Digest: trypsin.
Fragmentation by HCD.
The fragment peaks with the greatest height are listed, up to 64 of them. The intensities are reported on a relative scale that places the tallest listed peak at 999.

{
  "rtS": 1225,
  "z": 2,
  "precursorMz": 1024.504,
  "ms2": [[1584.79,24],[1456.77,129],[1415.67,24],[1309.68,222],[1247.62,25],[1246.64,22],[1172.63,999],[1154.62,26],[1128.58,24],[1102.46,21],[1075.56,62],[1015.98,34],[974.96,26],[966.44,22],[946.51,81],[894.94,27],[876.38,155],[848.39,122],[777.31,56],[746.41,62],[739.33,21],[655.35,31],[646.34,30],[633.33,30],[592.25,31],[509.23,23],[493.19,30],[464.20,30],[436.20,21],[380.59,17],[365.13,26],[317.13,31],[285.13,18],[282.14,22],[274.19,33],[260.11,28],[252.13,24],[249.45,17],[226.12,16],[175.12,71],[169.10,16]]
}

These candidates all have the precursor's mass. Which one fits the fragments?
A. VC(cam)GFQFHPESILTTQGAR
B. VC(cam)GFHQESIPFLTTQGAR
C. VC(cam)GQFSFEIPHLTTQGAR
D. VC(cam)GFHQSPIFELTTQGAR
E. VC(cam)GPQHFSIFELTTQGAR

A, peptide VC(cam)GFQFHPESILTTQGAR. Matched fragment ions of the b and y series: 19 for A, 10 for B, 10 for C, 10 for D and 8 for E.

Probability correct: 0.99
Identified fragments: 1172.63 = y11 | 1309.68 = y12 | 876.38 = b7 | 1456.77 = y13 | 848.39 = a7 | 175.12 = y1 | 746.41 = y7 | 1075.56 = y10 | 1015.98 = parent-NH3^2 | 592.25 = b5 | 317.13 = b3 | 655.35 = y12^2 | 464.20 = b4 | 646.34 = y12-H2O^2 | 633.33 = y6 | 260.11 = b2 | 894.94 = y16^2 | 974.96 = y17^2 | 365.13 = int. C(cam)GF | 1154.62 = y11-H2O | 1584.79 = y14 | 1415.67 = b12 | 966.44 = y17-NH3^2 | 1102.46 = b9 | 436.20 = a4 | 739.33 = b6 | 285.13 = int. FH